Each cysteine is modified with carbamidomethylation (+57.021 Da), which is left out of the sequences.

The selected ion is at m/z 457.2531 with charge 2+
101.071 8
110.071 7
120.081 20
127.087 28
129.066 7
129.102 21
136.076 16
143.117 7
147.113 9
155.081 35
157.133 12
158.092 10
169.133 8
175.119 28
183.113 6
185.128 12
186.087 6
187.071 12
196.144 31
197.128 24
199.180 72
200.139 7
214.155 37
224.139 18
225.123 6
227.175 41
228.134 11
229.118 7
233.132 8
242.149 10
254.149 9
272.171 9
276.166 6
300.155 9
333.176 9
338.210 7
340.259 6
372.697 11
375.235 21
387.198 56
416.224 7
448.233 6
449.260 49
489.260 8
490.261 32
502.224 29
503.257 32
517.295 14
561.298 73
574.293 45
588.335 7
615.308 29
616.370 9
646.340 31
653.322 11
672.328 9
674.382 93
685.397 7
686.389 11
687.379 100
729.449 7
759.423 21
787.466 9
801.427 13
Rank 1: GPIEALGEK, probability 90%
Elemental formula: C40H68N10O14
Precursor mass error: +0.0 ppm
Explained intensity: 13%
Backbone bonds with an ion: 5 of 8
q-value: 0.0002
Order not shown by the fragments: G1-P2, A5-L6, G7-E8
Fragment matches: 127.087 (a2) | 129.102 (y1-H2O) | 147.113 (y1) | 155.081 (b2) | 333.176 (y3) | 517.295 (y5) | 646.340 (y6) | 759.423 (y7)

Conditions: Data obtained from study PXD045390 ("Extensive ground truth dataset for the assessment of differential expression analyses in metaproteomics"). Protease used: trypsin. Tandem mass spectra were obtained on Orbitrap Exploris 480 by means of HCD fragmentation.